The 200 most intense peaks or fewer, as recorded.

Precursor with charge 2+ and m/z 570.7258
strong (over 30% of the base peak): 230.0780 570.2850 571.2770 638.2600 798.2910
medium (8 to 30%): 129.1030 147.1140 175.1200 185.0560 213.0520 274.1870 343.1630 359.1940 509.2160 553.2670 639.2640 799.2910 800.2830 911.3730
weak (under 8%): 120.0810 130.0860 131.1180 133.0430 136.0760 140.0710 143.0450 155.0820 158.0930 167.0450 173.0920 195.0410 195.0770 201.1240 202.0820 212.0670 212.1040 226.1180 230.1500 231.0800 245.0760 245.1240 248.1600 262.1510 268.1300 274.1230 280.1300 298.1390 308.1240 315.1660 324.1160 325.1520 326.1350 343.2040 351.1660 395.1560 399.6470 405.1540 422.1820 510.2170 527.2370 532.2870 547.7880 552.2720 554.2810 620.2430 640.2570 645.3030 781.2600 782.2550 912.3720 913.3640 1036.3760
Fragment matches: 133.0430 (imm C(cam)), 158.0930 (y1-NH3+), 175.1200 (y1+), 202.0820 (a2+), 212.0670 (b2-H2O+), 213.0520 (b2-NH3+), 230.0780 (b2+), 231.0800 (b2+ isotope), 245.1240 (y2-NH3+), 262.1510 (y2+), 274.1230 (internal LC[+57.0215]), 315.1660 (a3+), 325.1520 (b3-H2O+), 326.1350 (b3-NH3+), 343.1630 (b3+), 399.6470 (y6++), 405.1540 (y3-NH3+), 422.1820 (y3+), 509.2160 (y4+), 510.2170 (y4+ isotope), 620.2430 (y5-H2O+), 638.2600 (y5+), 639.2640 (y5+ isotope), 781.2600 (y6-NH3+), 798.2910 (y6+), 799.2910 (y6+ isotope), 911.3730 (y7+), 912.3720 (y7+ isotope)
Sequences that fit:
- DNLC[+57.0215]ESC[+57.0215]SR (confidence 0.99)
Molecular formula: C41H69N15O19S2
Calculated mass: 1139.4336 Da
Matched intensity: 52%

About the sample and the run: Biological source: Arabidopsis thaliana. Sample conditions: strain: Col-0; genotype: wild type; material: seedlings (cotyledons); treatment: none (no lincomycin); time: 6 days after sowing; extract: soluble protein fraction. Cleaved with trypsin. Acquisition was done on Q Exactive.